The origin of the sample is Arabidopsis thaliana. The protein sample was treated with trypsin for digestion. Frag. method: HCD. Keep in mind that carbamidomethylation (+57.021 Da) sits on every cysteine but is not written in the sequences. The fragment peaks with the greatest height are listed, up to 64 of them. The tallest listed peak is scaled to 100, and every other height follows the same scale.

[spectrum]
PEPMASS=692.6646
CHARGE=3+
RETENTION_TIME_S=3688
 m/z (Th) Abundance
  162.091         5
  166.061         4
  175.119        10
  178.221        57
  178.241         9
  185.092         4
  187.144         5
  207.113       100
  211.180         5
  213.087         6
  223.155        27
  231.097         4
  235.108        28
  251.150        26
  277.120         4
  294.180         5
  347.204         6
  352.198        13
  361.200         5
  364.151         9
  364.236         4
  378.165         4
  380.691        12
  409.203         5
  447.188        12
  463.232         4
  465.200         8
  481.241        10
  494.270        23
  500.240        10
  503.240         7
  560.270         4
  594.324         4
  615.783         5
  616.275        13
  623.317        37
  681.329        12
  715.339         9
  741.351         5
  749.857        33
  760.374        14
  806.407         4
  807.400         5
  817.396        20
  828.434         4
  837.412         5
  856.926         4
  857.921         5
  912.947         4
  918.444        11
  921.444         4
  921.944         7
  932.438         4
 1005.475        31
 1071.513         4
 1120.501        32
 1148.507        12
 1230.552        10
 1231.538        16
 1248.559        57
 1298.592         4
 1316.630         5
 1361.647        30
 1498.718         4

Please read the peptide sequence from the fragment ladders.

The precursor ion at m/z 692.6646 carries charge 3+, so its neutral mass is 2074.972 Da.

y series read C-terminus first; origin at water plus a proton (19.018):
y1 175.119: +156.101 = R
y3 347.204: +172.085 = perhaps A + T (order unknown)
y4 494.270: +147.066 = F
y5 623.317: +129.047 = E
y6 760.374: +137.057 = H
y7 817.396: +57.022 = G
y8 918.444: +101.048 = T
y9 1005.475: +87.031 = S
y10 1120.501: +115.026 = D
y11 1248.559: +128.058 = Q
y12 1361.647: +113.088 = L/I
y13 1498.718: +137.071 = H
Between the last y ion and the whole peptide (MH+): 577.26 = an unread stretch

In the b series, reading runs from the N-terminus and begins at a proton (1.007):
b2 235.108: +234.101 = perhaps A + Y, or F + S, or H + P (order unknown)
b3 364.151: +129.043 = E
b4 465.200: +101.049 = T
b6 715.339: +250.139 = perhaps H + L/I (order unknown)
b7 828.434: +113.095 = L/I
b9 1071.513: +243.079 = perhaps D + Q, or E + N (order unknown)
b ion 1316.630: +245.117 = an unread stretch

Between the cleavages of b 465.200 and y 1498.718, by the precursor mass: 113.07 = L/I

Reading, N- to C-terminus: [234.101]ETLHLQDSTGHEF[172.085]R (unresolved stretches are given as masses). Mass does not tell L from I, so L stands for either.

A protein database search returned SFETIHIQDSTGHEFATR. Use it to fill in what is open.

234.101: SF, 234.100 by calculation
172.085: AT, 172.085 by calculation
Total: 2074.971 Da calculated, 2074.972 Da from the precursor.

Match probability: 99%
Peak assignments:
175.119: y1
347.204: y3
494.270: y4
623.317: y5
760.374: y6
380.691: y6(2+)
817.396: y7
409.203: y7(2+)
918.444: y8
1005.475: y9
503.240: y9(2+)
1120.501: y10
1248.559: y11
1361.647: y12
681.329: y12(2+)
1498.718: y13
749.857: y13(2+)
806.407: y14(2+)
856.926: y15(2+)
921.444: y16(2+)
235.108: b2
364.151: b3
465.200: b4
715.339: b6
828.434: b7
1071.513: b9
1316.630: b12
1230.552: y11-H2O
1231.538: y11-NH3
615.783: y11-H2O(2+)
616.275: y11-NH3(2+)
741.351: y13-NH3(2+)
447.188: b4-H2O
560.270: b5-H2O
1298.592: b12-H2O
207.113: a2
213.087: int. ET-H2O
223.155: int. IH-CO
231.097: int. ET
251.150: int. IH
277.120: int. FE
352.198: int. TIH
364.236: int. IHI
378.165: int. FET
481.241: int. ETIH
921.944: y16(2+) iso1